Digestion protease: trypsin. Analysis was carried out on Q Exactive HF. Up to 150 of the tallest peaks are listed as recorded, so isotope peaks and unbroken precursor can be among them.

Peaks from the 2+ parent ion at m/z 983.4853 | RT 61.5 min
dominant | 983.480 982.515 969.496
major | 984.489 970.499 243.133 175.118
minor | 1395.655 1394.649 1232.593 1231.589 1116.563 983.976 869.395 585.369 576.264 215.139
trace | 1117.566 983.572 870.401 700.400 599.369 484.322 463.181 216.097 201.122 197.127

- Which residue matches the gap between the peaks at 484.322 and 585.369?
  A residue mass of 101.048, that of threonine (T), matches the observed gap of 101.047.

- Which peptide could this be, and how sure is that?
  DLLTEYDFPGDDTPIVR (0.90)

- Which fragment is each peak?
  175.118 → y1
197.127 → int LT-H2O
201.122 → a2
215.139 → int LT
484.322 → y4
585.369 → y5
700.400 → y6
969.496 → y9
970.499 → y9+i
1116.563 → y10
1117.566 → y10+i
1231.589 → y11
1232.593 → y11+i
1394.649 → y12
1395.655 → y12+i

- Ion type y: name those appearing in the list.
  y1, y4, y5, y6, y9, y10, y11 and y12.

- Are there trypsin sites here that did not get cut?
  No site was missed.